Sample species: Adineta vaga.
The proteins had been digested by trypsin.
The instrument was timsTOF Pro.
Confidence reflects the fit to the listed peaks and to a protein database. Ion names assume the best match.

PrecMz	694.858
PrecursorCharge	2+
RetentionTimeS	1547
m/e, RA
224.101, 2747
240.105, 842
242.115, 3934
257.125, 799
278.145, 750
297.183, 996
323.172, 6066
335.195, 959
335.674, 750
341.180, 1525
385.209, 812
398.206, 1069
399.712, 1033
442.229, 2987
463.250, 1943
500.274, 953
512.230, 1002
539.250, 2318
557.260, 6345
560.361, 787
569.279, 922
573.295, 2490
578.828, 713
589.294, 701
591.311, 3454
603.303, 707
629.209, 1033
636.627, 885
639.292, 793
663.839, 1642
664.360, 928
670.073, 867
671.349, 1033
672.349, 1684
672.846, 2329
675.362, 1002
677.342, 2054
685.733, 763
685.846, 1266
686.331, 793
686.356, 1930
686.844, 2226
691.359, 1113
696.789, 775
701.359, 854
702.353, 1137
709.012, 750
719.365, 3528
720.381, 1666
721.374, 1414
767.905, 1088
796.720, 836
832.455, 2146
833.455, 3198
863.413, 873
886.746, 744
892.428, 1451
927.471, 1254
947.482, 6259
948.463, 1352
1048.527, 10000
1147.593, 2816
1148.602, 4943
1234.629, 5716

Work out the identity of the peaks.
  224.101 b2-H2O
  242.115 b2
  257.125 QQ internal
  323.172 b3-H2O
  335.195 y3
  341.180 b3
  442.229 b4
  463.250 y4
  539.250 b5-H2O
  557.260 b5
  573.295 y5-H2O
  591.311 y5
  685.846 prec-H2O++
  686.331 prec-NH3++
  701.359 y6-H2O
  702.353 y6-NH3
  719.365 y6
  832.455 y7
  947.482 y8
  1048.527 y9
  1147.593 y10
  1234.629 y11

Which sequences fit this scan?
* [+57.0215]-PSVTDIQQQTSK (probable, 85%)
* other (unlikely, 15%)

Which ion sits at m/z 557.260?
Peak m/z 557.260 -> b5: the first 5 residues (PSVTD), charge 1+.

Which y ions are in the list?
y3, y4, y5, y6, y7, y8, y9, y10 and y11.